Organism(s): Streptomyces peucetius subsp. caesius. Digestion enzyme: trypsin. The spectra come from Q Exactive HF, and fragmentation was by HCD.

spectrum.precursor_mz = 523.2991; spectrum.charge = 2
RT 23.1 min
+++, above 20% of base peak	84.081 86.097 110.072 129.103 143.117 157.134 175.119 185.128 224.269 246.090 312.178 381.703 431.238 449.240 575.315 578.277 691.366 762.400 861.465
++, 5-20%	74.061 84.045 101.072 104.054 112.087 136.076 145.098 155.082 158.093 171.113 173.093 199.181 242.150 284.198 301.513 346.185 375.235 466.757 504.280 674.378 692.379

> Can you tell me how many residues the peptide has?
Length: 9 residues.

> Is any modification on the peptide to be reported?
No modifications to list.

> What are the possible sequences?
  LAVALEHHR | 99%

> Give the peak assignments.
175.119	y1+
312.178	y2+
449.240	y3+
578.277	y4+
691.366	y5+
346.185	y5++
762.400	y6+
381.703	y6++
861.465	y7+
431.238	y7++
466.757	y8++
185.128	b2+
284.198	b3+
158.093	y1-NH3+
157.134	a2+
143.117	internal-AV-CO
171.113	internal-AV
242.150	internal-AVA
84.045	E-H2O immonium
86.097	L/I immonium
110.072	H immonium
112.087	R-NH3 immonium

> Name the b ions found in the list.
b2 and b3.

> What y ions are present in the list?
y1, y2, y3, y4, y5, y6, y7 and y8.

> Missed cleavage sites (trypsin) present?
None present.

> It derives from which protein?
IclR family transcriptional regulator NdgR (ndgR, A0ABY6IFK5), residues 44 to 52.